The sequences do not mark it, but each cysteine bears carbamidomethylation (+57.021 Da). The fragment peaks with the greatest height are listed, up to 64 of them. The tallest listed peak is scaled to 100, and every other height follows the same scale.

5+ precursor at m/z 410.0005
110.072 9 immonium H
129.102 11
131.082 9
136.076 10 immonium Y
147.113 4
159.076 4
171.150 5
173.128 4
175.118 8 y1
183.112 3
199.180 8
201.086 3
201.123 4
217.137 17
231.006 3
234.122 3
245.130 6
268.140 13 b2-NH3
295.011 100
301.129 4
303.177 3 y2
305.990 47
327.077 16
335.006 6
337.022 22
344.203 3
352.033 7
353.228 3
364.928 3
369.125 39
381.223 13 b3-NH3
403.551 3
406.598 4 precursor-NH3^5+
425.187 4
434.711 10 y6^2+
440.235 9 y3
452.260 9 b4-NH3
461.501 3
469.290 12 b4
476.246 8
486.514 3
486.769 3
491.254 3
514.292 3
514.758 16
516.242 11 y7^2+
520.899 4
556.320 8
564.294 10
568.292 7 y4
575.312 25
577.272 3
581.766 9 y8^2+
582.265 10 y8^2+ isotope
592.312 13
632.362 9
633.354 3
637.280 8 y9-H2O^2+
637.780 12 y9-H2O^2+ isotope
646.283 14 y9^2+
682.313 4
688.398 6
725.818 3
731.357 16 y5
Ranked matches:
- QRLAQSAEMYHYQHQR | high
Calculated monoisotopic mass: 2044.9650 Da; Error: +0.6 ppm; Intensity explained: 29%; Backbone bonds with an ion: 10 of 15; Protein match: Neural proliferation differentiation and control protein 1 (NPDC1, Q9NQX5); Residues: 240-255; Measured neutral mass: 2044.966 Da; Residues whose order the peaks leave open: Q1-A4, Q5-A7

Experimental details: The sample is from Homo sapiens. Fragmentation technique: HCD.